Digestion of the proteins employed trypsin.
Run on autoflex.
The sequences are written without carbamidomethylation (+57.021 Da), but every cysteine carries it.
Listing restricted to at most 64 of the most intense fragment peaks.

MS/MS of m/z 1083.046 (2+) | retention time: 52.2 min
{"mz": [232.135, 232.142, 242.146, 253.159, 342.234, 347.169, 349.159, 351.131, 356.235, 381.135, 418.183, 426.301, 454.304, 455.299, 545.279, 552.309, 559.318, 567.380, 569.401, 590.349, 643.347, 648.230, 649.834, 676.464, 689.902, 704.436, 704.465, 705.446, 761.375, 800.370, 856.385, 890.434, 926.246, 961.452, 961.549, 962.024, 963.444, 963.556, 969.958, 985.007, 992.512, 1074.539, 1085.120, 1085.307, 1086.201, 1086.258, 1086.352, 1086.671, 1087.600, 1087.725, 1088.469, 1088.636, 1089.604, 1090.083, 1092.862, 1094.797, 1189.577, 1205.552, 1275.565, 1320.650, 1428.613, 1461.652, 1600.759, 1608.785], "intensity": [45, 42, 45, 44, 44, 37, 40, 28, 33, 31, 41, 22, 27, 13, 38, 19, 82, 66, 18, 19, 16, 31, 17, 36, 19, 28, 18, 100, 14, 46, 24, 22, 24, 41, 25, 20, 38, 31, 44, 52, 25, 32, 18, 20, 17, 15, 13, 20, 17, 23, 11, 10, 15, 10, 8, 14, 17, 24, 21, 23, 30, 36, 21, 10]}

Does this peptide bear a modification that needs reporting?
Negative.

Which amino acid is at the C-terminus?
Arginine, i.e. R.

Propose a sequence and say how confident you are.
LGIAVIHGEAQDAESDLVDGR
Chance of being right: 98%
Runners-up: none in contention

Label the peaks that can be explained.
232.142: y2
347.169: y3
454.304: b5
559.318: y5
567.380: b6
704.436: b7
761.375: y7
856.385: y16^2
890.434: y8
961.452: y9
961.549: b10
1074.539: p-17^2
1089.604: b11
1275.565: y12
1461.652: y14

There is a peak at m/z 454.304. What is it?
m/z 454.304: b5, the first 5 residues (LGIAV), charge 1+.